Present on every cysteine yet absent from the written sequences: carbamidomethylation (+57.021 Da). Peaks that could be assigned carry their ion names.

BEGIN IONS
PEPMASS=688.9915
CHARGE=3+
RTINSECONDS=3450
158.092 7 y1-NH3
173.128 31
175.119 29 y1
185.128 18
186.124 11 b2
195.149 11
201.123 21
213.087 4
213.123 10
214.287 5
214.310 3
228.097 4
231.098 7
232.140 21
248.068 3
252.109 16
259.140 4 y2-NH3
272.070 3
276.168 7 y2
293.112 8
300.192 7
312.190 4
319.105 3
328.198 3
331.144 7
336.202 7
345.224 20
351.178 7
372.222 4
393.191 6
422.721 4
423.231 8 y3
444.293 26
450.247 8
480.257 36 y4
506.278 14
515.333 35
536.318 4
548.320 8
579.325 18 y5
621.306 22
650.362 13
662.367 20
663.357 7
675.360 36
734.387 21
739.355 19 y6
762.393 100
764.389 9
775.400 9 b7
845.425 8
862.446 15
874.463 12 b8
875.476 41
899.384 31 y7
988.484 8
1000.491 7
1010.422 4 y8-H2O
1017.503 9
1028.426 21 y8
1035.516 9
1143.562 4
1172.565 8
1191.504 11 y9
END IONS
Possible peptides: {"GKM(+15.99)VLTEVYECCVGFTR": "99%"}
Formula: C88H141N23O28S3 | Calculated monoisotopic mass: 2063.9479 Da | Matched intensity: 25% | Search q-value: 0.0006 | Measured neutral mass: 2063.953 Da | Stretches of unproven order: G1-K2, M3-E7

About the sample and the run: Sampled organism(s): Dreissena polymorpha. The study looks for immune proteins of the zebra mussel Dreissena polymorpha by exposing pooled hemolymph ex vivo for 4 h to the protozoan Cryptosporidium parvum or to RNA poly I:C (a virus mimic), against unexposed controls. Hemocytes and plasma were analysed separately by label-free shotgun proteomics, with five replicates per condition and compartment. Proteins were subjected to digestion with trypsin. Acquisition instrument: Q Exactive HF.